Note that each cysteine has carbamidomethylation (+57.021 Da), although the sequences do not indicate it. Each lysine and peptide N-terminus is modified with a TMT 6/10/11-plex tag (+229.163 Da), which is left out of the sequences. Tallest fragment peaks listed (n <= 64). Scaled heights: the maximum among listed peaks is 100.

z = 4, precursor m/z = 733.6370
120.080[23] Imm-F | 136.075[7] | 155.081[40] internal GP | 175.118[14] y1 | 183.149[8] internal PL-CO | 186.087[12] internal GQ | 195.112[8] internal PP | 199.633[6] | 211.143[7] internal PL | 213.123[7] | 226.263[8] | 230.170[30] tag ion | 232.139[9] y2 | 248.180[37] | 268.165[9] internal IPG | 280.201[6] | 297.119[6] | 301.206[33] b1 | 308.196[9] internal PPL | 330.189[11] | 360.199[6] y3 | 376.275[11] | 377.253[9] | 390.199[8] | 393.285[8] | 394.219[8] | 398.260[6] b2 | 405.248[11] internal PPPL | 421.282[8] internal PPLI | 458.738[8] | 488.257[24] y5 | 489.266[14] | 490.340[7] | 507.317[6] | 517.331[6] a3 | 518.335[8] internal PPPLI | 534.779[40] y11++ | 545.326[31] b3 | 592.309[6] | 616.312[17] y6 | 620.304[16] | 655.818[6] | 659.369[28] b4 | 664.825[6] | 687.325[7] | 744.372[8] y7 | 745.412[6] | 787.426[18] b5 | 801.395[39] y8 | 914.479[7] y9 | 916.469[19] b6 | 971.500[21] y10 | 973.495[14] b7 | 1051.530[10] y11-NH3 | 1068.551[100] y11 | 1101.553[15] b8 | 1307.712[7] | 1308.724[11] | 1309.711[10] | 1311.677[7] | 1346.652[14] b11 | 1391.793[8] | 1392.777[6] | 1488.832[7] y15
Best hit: APFNQEGQSTGPPPLIPGLGQQGAQGR
Confidence in the match: 99%
PTMs: only the fixed ones | Calculated mass: 2930.5202 Da | Precursor error: -0.4 ppm | Explained intensity: 71% | Bond coverage: 20 of 26 | Source protein: pre-mRNA 3' end processing protein WDR33 (WDR33, Q9C0J8) | Position in protein: 916-942 | Observed mass: 2930.519 Da

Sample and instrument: Material from Homo sapiens was analysed. Sample details: strain: SaOS-2; material: osteosarcoma cells; tmt mix: MST4 overexpression and empty vector control, three replicates each. Proteins were subjected to digestion with trypsin. The instrument in this experiment was Orbitrap Fusion; ions were fragmented by HCD.